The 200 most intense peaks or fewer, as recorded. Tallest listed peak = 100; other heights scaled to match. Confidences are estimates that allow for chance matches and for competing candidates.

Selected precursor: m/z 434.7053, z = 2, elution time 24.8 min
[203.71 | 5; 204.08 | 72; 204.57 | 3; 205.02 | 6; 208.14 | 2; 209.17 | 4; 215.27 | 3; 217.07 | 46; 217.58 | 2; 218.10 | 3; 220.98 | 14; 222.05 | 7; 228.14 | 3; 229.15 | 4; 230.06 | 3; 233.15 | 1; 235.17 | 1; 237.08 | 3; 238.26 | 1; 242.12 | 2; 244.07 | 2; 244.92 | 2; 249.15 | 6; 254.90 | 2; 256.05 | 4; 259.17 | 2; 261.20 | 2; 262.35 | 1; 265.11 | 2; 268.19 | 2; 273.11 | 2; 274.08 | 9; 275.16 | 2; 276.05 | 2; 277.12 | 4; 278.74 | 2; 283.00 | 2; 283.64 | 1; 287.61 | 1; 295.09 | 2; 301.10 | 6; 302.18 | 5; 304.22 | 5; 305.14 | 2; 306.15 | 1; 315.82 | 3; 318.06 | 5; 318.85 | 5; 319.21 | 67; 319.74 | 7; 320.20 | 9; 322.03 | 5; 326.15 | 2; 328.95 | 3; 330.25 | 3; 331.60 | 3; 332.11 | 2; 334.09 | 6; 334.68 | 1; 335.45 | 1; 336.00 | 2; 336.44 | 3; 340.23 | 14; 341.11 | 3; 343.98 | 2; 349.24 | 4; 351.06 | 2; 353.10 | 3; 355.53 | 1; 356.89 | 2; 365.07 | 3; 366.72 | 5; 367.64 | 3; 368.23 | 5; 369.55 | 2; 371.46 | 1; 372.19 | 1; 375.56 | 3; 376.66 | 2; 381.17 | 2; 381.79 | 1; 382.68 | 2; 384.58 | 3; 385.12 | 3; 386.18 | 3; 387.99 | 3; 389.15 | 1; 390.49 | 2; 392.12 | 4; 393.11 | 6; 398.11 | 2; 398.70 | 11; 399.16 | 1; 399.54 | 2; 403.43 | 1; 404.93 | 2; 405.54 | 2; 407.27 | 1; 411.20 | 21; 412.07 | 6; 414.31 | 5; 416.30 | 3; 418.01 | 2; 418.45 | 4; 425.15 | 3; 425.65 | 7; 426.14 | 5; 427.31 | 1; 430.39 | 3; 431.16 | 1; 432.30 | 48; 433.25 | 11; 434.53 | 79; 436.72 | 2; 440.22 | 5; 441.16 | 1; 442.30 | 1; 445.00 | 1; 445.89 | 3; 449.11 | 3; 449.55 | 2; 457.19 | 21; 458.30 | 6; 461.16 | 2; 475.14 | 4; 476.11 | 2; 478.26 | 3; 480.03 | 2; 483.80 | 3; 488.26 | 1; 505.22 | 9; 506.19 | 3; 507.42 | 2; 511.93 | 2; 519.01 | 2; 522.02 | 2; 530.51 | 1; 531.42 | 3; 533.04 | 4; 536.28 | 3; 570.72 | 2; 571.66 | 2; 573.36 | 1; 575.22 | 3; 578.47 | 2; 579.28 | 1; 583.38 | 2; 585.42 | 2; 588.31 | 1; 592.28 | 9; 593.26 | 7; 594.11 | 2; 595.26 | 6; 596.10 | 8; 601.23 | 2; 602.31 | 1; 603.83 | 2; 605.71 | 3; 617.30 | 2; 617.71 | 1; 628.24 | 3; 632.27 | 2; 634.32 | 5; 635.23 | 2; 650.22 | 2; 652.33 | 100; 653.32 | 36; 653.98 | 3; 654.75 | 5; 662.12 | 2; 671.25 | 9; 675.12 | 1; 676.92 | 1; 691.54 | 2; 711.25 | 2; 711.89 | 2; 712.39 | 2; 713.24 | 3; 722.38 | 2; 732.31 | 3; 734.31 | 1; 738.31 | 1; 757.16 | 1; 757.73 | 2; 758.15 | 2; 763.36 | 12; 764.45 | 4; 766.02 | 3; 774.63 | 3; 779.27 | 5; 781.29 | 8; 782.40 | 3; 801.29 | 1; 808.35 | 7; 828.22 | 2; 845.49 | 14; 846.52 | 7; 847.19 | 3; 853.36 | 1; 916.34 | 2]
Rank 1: SEGYIDGK
Posterior probability: 99%
Modifications: none
Mass error: -1.6 ppm
Matched intensity: 39%
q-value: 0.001
Peptide ends: one end was not made by the enzyme
Order not shown by the fragments: G7-K8
Annotated peaks: y(6) at 652.33 | y(2) at 204.08 | y(3) at 319.21 | y(4) at 432.30 | b(2) at 217.07 | y(6) 13C at 653.32 | y(7)-H2O at 763.36 | y(4) 13C at 433.25 | b(3) at 274.08 | y(7) at 781.29 | y(5) at 595.26 | y(6)-H2O at 634.32 | b(3)-H2O at 256.05 | y(7)-H2O 13C at 764.45 | y(7) 13C at 782.40

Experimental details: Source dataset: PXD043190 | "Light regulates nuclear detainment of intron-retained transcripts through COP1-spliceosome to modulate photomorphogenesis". The sample was taken from Arabidopsis thaliana. The sample: genotype: DCS5 overexpression (YFP tag); treatment: immunoprecipitation bait DCS5 (YFP tag). Protease for the digest: trypsin. Measured on Orbitrap Fusion (HCD). MS2 resolution: low (0.5 m/z tolerance).